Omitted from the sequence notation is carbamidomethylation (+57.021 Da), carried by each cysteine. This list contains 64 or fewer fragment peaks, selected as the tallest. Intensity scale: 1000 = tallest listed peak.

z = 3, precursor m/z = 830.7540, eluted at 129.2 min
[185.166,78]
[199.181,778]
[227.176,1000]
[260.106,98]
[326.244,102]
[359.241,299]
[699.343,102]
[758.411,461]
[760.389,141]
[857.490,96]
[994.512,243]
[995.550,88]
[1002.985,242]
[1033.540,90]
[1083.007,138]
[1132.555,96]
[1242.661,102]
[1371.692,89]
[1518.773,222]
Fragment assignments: {"y3": 359.241, "y7": 758.411, "y8": 857.490, "y11": 1242.661, "y12": 1371.692, "y13": 1518.773, "y18^2": 1002.985, "y19^2": 1083.007, "y20^2": 1132.555, "b2": 227.176, "b3": 326.244, "a2": 199.181, "internal VC": 260.106}
Top candidate: LLVCSNEGVFEFTHVNAVDALR
ID confidence: fairly confident, 90%
Elemental formula: C110H172N30O34S | Monoisotopic mass: 2489.2373 Da | Precursor error: +1.2 ppm | Bonds covered: 9 of 21 | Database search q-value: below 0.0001 | Protein match: Nucleoporin_N domain-containing protein (npp-8, Q95Y15) | Organism: Caenorhabditis elegans | Neutral mass: 2489.240 Da

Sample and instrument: The sample under study is from Caenorhabditis elegans. The sample: material: whole animals, neuronal proteins labelled by TurboID; genotype: pan-neuronal pkc-1(A160E) gain of function; pan-neuronal TurboID; time: young adult; extract: streptavidin-enriched proteins, total peptides. Proteolysis: trypsin. Acquired on Q Exactive HF with HCD.